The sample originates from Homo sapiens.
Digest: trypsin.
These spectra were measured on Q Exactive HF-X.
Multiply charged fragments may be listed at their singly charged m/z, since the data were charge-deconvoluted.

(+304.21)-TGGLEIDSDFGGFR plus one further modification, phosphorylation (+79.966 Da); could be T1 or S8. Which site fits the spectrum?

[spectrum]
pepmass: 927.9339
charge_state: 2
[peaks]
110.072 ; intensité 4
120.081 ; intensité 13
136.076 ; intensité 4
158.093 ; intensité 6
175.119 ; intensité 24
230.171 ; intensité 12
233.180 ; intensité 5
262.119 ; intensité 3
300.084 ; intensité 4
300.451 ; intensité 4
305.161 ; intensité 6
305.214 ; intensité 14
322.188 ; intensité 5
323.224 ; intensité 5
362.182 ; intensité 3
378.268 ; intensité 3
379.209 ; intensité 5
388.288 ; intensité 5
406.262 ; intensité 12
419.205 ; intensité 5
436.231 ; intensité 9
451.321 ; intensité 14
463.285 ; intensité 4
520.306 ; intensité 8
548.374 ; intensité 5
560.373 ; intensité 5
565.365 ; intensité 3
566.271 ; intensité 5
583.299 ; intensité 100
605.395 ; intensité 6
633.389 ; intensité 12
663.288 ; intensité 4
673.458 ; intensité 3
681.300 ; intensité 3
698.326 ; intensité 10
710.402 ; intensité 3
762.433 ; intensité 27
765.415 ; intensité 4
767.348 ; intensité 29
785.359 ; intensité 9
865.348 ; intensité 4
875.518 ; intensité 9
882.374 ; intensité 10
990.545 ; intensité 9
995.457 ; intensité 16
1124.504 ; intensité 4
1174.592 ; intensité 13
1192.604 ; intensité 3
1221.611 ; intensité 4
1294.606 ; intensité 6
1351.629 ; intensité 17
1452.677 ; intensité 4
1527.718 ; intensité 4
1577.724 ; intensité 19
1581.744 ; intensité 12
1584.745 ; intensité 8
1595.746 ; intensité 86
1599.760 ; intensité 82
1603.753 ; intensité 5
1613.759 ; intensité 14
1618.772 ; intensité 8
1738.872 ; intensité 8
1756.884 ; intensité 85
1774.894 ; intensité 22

site: S8 | peptide: (+304.21)-TGGLEIDS(+79.97)DFGGFR. S8 fits b1 at 406.262, b4 at 633.389 and b5 at 762.433; the alternative, T1, fails to.

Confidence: almost certain, 99%
Explained peaks: 120.081 = imm. F, 158.093 = y1-NH3, 175.119 = y1, 262.119 = internal FGG, 305.161 = y2-NH3, 305.214 = cleaved tag, 322.188 = y2, 362.182 = y3-NH3, 378.268 = a1, 379.209 = y3, 406.262 = b1, 419.205 = y4-NH3, 436.231 = y4, 463.285 = b2, 520.306 = b3, 566.271 = y5-NH3, 583.299 = y5, 605.395 = a4, 633.389 = b4, 681.300 = y6-NH3, 698.326 = y6, 762.433 = b5, 767.348 = y7-H3PO4, 875.518 = b6, 882.374 = y8-H3PO4, 990.545 = b7, 995.457 = y9-H3PO4, 1124.504 = y10-H3PO4, 1174.592 = b9-H3PO4, 1294.606 = y12-H3PO4, 1351.629 = y13-H3PO4